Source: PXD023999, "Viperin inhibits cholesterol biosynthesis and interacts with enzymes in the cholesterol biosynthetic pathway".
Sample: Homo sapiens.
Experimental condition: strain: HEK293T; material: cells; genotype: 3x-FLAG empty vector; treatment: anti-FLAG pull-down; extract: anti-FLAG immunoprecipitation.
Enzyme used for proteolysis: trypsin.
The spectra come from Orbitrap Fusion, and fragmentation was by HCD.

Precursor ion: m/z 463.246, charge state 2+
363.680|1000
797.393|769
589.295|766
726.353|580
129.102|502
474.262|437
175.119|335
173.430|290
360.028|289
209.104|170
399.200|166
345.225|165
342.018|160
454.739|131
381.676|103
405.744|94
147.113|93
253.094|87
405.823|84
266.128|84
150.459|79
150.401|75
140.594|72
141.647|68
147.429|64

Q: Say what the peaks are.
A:
* 175.119 = y1+
* 345.225 = y3+
* 474.262 = y4+
* 589.295 = y5+
* 726.353 = y6+
* 363.680 = y6++
* 797.393 = y7+
* 399.200 = y7++
* 209.104 = internal-AH
* 253.094 = internal-HD

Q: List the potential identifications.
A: KAHDEAVR (0.99)

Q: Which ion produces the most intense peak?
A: What appears at m/z 363.680 is y6++, namely the last 6 residues (HDEAVR), charge 2+.

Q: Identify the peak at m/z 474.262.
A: At m/z 474.262: y4+, corresponding to the last 4 residues (EAVR), charge 1+.

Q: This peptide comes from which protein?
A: Pescadillo homolog (PES1, O00541), residues 570 to 577.

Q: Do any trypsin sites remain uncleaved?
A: 1; cleavage was missed after K1.